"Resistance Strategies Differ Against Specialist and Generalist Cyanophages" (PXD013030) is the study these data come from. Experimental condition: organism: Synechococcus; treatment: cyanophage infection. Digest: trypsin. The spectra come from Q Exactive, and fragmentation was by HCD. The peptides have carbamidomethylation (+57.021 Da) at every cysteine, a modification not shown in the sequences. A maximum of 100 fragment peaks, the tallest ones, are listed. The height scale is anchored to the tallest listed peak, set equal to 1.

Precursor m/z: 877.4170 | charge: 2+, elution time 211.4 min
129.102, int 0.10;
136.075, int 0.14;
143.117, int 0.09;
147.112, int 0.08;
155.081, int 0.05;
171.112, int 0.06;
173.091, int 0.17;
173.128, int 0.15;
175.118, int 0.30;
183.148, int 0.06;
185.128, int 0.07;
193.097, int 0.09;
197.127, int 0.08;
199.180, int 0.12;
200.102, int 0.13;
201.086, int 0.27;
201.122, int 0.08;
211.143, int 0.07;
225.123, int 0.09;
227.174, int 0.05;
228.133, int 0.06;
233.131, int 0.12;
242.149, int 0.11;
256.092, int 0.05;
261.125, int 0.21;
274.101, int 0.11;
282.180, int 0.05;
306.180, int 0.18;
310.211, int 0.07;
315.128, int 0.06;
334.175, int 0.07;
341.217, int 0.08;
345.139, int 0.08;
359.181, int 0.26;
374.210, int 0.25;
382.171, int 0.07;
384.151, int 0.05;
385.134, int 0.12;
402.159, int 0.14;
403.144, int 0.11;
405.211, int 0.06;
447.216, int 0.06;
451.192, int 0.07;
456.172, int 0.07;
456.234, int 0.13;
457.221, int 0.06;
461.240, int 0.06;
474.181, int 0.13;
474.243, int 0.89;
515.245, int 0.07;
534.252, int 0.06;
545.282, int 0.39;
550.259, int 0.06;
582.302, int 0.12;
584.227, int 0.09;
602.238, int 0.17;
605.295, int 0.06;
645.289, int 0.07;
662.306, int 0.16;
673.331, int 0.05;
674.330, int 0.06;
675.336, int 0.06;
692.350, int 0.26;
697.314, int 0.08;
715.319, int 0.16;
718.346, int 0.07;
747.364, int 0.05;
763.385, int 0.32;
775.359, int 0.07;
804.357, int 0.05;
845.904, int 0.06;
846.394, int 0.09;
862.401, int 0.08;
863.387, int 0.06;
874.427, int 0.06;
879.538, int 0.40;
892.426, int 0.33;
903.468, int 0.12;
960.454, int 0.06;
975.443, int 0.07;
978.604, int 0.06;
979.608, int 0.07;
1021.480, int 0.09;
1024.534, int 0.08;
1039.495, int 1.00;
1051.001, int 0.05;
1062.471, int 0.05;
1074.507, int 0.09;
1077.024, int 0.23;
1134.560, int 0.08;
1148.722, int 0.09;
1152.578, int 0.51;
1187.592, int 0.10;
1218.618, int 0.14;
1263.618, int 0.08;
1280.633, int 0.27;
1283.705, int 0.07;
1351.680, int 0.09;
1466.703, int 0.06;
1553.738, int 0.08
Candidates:
1. AESDAQIFEAFAPW(ox)R (0.75)
Ion assignments: 173.091 (a2), 175.118 (y1), 200.102 (internal AQ), 201.086 (b2), 242.149 (internal QI), 256.092 (internal SDA-H2O), 274.101 (internal SDA), 315.128 (internal DAQ), 359.181 (y2-H2O), 385.134 (b4-H2O), 402.159 (internal SDAQ), 403.144 (b4), 456.172 (b5-H2O), 456.234 (y3-H2O), 457.221 (y3-NH3), 461.240 (internal IFEA), 474.181 (b5), 474.243 (y3), 545.282 (y4), 584.227 (b6-H2O), 602.238 (b6), 692.350 (y5), 697.314 (b7-H2O), 715.319 (b7), 763.385 (y6), 874.427 (y7-H2O), 892.426 (y7), 1021.480 (y8-H2O), 1039.495 (y8), 1062.471 (b10), 1134.560 (y9-H2O), 1152.578 (y9), 1263.618 (y10-NH3), 1280.633 (y10), 1351.680 (y11), 1466.703 (y12), 1553.738 (y13)